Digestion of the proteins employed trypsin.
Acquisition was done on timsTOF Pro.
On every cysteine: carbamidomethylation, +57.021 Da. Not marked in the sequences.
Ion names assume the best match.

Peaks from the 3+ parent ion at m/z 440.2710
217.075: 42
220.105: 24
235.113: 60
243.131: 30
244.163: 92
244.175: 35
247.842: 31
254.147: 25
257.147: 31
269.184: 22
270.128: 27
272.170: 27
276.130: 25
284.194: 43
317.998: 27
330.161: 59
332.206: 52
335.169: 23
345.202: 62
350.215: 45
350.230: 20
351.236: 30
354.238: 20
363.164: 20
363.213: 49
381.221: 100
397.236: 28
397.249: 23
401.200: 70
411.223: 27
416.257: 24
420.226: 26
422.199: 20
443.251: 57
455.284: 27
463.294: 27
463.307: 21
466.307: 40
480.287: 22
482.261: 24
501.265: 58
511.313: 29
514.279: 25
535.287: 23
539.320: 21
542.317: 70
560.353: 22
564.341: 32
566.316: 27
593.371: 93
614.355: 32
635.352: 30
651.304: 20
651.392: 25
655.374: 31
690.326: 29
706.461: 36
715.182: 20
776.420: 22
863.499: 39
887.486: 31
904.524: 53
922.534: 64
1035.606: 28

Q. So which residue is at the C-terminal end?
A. Residue: lysine (K).

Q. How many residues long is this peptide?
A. 12 residues long.

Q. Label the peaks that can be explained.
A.
  244.163 y2
  284.194 b3
  330.161 int ISE
  350.215 int IVH
  363.213 y3-H2O
  381.221 y3
  401.200 int AISE
  455.284 int EIIV
  480.287 y4
  593.371 y5
  706.461 y6
  904.524 y8-H2O
  922.534 y8
  1035.606 y9

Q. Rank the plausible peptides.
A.
  IVAISEIIVHPK 0.99